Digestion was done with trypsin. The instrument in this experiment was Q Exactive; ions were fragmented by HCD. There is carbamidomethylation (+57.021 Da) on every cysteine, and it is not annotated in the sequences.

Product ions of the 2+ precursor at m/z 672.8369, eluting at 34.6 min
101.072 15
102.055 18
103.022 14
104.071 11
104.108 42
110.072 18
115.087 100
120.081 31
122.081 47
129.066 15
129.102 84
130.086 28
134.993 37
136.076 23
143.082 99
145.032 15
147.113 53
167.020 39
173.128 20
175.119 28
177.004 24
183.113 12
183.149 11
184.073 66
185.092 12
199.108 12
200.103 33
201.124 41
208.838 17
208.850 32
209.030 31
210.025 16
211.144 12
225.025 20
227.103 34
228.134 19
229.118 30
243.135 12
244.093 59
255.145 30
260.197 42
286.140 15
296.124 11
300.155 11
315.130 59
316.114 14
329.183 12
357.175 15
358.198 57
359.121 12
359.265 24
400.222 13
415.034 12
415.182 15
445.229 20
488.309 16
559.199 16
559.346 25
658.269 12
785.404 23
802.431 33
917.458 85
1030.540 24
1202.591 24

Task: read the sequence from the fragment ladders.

Precursor at m/z 672.8369 and 2+, hence neutral mass 1343.659 Da.

y ions: C-terminus first, starting mass water plus a proton (19.018):
y1 147.113: +128.095 = K
y2 260.197: +113.084 = L/I
y3 359.265: +99.068 = V
y4 488.309: +129.044 = E
y5 559.346: +71.037 = A
y7 802.431: +243.085 = a gap that could be D + Q, or E + N, or G + W
y8 917.458: +115.027 = D
y9 1030.540: +113.082 = L/I
y11 1202.591: +172.051 = a gap that could be D + G
Taking the last y ion from MH+ leaves 142.08 = tentatively A + A

The b ions, taken from the N-terminus, build up from a proton (1.007):
b2 143.082: +142.075 = tentatively A + A
b3 200.103: +57.021 = G
b4 315.130: +115.027 = D

Putting the steps together: [gap 142.075]GDLD[gap 243.085]AEVLK. This is not a full sequence. Each L may be isoleucine.

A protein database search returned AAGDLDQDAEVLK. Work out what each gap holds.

142.075: AA, 142.074 by calculation
243.085: QD, 243.086 by calculation
The whole peptide comes to 1343.657 Da, against 1343.659 measured.

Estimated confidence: very strong
Peak assignments: a2 115.087, b2 143.082, y8 917.458, y1-H2O 129.102, int AGD 244.093, b4 315.130, y1 147.113, y2 260.197, y7 802.431, b3 200.103, y1-NH3 130.086, y5 559.346, y3 359.265, y11 1202.591, y9 1030.540, y7-NH3 785.404, imm(E) 102.055, y4 488.309, int DAEV 415.182, int GDL 286.140, int LDQ 357.175, imm(Q) 101.072, int DAE 316.114, int DQD 359.121, int AEV 300.155